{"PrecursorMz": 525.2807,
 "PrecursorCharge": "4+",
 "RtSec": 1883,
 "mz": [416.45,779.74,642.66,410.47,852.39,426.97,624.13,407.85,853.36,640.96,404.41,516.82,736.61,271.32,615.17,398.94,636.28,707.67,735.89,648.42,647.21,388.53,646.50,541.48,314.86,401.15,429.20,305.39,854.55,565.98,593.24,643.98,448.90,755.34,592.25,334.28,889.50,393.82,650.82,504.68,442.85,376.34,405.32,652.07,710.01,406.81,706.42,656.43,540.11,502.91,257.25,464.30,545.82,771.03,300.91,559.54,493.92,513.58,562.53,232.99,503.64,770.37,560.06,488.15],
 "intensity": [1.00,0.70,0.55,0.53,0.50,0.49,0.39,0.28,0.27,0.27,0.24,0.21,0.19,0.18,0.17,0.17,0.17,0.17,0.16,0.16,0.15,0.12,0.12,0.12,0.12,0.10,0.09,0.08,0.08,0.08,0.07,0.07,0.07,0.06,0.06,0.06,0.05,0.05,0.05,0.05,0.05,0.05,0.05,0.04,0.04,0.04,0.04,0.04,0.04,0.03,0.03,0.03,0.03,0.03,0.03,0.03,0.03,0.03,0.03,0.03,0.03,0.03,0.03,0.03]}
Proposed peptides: {"(+304.21)-VHSGEK(+304.21)PYQC(+57.02)ER": 0.99}
Modifications: a TMTpro tag on the N-terminus, a TMTpro tag on K6 and carbamidomethylation on C10; Theoretical neutral mass: 2097.0923 Da; Error: +0.7 ppm; Share of listed intensity explained: 55%; Cleavages seen: 9 of 11; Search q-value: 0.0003; Measured neutral mass: 2097.094 Da; Residues the ladder does not order: C10-R12
Marked peaks: 416.45: b(6)+++, 779.74: y(10)++, 852.39: y(6), 426.97: y(6)++, 624.13: b(6)++, 407.85: b(5)++, 853.36: y(6) isotope, 404.41: b(1), 271.32: b(2)++, 615.17: b(6)-H2O++, 707.67: y(8)++, 735.89: y(9)++, 541.48: b(2), 314.86: b(3)++, 429.20: y(7)+++, 755.34: y(5), 592.25: y(4), 376.34: a(1), 405.32: b(1) isotope, 464.30: y(3)

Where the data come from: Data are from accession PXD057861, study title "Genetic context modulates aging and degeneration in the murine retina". Source species: Mus musculus. Conditions of this sample: material: retina; mixed conditions: nine mouse strains at 4, 12 and 18 months, both sexes, plus pooled carrier channel. The protease here was trypsin. Fragmentation was carried out by CID, with Orbitrap Eclipse as the instrument. Fragment masses are of low resolution, good to about 0.5 m/z.